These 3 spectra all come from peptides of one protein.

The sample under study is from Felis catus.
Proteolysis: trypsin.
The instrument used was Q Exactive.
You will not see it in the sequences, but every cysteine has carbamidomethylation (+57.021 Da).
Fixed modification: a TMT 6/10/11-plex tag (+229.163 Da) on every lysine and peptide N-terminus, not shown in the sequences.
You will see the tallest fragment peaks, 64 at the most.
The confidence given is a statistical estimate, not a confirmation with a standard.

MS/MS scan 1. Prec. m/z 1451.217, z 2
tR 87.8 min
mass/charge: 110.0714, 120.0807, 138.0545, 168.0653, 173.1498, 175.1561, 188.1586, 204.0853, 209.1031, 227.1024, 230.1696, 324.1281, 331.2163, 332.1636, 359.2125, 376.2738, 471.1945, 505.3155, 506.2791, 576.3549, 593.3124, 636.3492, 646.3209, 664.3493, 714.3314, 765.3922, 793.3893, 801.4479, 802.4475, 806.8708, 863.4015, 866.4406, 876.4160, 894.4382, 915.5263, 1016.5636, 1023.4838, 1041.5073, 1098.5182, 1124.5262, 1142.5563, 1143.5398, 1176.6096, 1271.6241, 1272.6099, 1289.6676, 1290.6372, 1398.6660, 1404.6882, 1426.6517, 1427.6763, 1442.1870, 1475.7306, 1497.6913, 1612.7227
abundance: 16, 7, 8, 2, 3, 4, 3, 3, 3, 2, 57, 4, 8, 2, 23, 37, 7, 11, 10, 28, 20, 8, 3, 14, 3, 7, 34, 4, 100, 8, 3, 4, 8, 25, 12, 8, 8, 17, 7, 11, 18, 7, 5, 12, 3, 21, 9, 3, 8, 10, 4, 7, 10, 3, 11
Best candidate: EFSAETFTFHADLCTLPEAEK, 99%
Marked peaks:
  802.4475 y5
  230.1696 whole tag
  376.2738 y1
  793.3893 b5
  576.3549 y3
  894.4382 b6
  359.2125 b1
  593.3124 b3
  1142.5563 b8
  1041.5073 b7
  110.0714 immonium H
  664.3493 b4
  1271.6241 b9-H2O
  915.5263 y6
  1612.7227 b12
  1124.5262 b8-H2O
  505.3155 y2
  506.2791 b2
  331.2163 a1
  806.8708 b12^2+
  876.4160 b6-H2O
  1023.4838 b7-H2O
  636.3492 a4
  1016.5636 y7
  765.3922 a5
  120.0807 immonium F
  471.1945 internal FHAD
  1176.6096 y8
  324.1281 internal HAD
  866.4406 a6
  1497.6913 b11
  209.1031 internal HA
  227.1024 internal PE

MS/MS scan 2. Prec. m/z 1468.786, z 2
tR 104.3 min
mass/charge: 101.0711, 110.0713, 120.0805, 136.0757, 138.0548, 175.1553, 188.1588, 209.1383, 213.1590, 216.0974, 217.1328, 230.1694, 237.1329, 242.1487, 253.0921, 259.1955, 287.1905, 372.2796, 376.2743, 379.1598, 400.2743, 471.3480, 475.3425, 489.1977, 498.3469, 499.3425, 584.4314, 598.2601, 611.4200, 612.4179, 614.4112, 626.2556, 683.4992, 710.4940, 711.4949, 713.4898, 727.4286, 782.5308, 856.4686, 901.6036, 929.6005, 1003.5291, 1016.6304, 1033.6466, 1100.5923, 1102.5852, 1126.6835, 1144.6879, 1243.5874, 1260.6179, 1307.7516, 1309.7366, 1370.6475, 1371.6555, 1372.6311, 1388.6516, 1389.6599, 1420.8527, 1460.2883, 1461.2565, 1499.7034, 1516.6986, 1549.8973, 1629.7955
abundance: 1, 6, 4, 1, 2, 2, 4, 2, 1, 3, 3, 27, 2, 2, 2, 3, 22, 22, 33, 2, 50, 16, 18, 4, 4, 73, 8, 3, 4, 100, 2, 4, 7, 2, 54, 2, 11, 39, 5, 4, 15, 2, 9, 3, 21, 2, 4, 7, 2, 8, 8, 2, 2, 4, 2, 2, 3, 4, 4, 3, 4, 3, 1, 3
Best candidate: GLVLVAFSQYLQQCPFEDHVK, 99%
Marked peaks:
  499.3425 b3
  711.4949 b5
  400.2743 b2
  782.5308 b6
  376.2743 y1
  230.1694 whole tag
  372.2796 a2
  287.1905 b1
  1100.5923 y7
  475.3425 y2
  471.3480 a3
  929.6005 b7
  727.4286 y4
  1016.6304 b8
  1260.6179 y8
  1307.7516 b10
  1144.6879 b9
  683.4992 a5
  110.0713 immonium H
  856.4686 y5
  1126.6835 b9-H2O
  120.0805 immonium F
  489.1977 internal PFED
  626.2556 internal PFEDH
  1371.6555 y9-NH3
  1499.7034 y10-NH3
  901.6036 a7
  259.1955 a1
  216.0974 internal SQ
  379.1598 internal SQY
  237.1329 internal HV
  253.0921 internal DH
  1003.5291 y6
  209.1383 internal HV-CO
  1243.5874 y8-NH3
  242.1487 internal LQ
  213.1590 internal LV
  136.0757 immonium Y
  101.0711 immonium Q

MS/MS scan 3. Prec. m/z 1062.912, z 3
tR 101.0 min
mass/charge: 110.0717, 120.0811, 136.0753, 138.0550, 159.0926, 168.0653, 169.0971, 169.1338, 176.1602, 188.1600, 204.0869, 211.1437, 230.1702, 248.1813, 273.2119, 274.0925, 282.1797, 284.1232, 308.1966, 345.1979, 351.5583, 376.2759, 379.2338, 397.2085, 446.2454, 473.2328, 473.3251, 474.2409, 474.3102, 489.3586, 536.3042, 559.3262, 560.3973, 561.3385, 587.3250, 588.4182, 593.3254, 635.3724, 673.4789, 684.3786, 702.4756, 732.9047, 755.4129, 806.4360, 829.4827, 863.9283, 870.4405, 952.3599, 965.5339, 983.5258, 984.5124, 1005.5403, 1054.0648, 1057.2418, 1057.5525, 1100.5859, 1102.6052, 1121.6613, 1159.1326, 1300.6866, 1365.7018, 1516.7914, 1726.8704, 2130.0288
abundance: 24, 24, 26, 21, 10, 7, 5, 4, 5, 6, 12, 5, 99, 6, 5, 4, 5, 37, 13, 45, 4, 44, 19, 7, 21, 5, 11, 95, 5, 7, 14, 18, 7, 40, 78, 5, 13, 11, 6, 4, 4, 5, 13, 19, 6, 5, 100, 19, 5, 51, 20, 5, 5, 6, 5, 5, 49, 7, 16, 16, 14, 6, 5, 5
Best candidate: DELPADLPPLAVDFVEDKEVCK, 99%
Marked peaks:
  870.4405 b6
  230.1702 whole tag
  474.2409 b2
  587.3250 b3
  983.5258 b7
  1102.6052 y15^2+
  345.1979 b1
  376.2759 y1
  561.3385 y5^2+
  284.1232 internal PAD
  120.0811 immonium F
  446.2454 a2
  806.4360 y9^2+
  379.2338 internal PPLA
  559.3262 a3
  1159.1326 y16^2+
  1300.6866 y19^2+
  536.3042 y2
  755.4129 b5
  308.1966 internal LPP
  593.3254 internal PPLAVD
  635.3724 y3
  1121.6613 y5
  397.2085 internal LPAD
  1057.2418 precursor-NH3^3+
  1054.0648 y14^2+
  282.1797 internal LPA
  732.9047 y8^2+
  211.1437 internal LP
  1005.5403 y13^2+
  169.0971 internal PA
  684.3786 b4

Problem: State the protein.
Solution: Albumin (ALB, P49064).

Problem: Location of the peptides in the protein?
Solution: GLVLVAFSQYLQQCPFEDHVK (45-65), DELPADLPPLAVDFVEDKEVCK (320-341), EFSAETFTFHADLCTLPEAEK (525-545).

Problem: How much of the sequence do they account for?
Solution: Sequence coverage is 11% (64 of 608 residues).